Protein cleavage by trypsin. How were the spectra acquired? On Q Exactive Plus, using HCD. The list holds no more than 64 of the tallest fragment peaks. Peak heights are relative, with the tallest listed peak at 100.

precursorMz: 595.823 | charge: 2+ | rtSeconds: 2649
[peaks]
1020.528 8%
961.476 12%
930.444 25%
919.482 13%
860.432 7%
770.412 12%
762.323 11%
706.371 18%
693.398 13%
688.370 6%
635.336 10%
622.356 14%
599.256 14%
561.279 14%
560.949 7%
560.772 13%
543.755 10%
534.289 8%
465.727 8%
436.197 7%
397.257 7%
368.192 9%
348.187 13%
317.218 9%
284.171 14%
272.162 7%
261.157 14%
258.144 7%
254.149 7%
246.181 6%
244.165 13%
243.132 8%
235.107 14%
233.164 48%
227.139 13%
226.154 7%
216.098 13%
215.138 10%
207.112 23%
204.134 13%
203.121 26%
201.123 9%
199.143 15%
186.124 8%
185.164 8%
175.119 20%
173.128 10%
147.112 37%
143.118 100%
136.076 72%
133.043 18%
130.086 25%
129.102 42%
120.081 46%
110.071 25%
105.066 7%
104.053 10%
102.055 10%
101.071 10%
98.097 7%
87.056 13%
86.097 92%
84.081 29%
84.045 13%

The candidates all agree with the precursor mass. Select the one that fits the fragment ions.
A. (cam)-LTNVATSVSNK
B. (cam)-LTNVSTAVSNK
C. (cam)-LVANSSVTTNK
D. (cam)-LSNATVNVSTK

Answer: A
Matched fragment ions of the b and y series: 9 for A, 7 for B, 3 for C and 3 for D.

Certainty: good, 90%
Interpreted peaks:
| m/z | ion |
|---|---|
| 147.112 | y1 |
| 261.157 | y2 |
| 348.187 | y3 |
| 534.289 | y5 |
| 635.336 | y6 |
| 706.371 | y7 |
| 919.482 | y9 |
| 1020.528 | y10 |
| 272.162 | b2 |
| 129.102 | y1-18 |
| 130.086 | y1-17 |
| 688.370 | y7-18 |
| 254.149 | b2-18 |
| 368.192 | b3-18 |
| 143.118 | a1 |
| 244.165 | a2 |
| 84.081 | Imm-K-17 |
| 86.097 | Imm-L/I |
| 87.056 | Imm-N |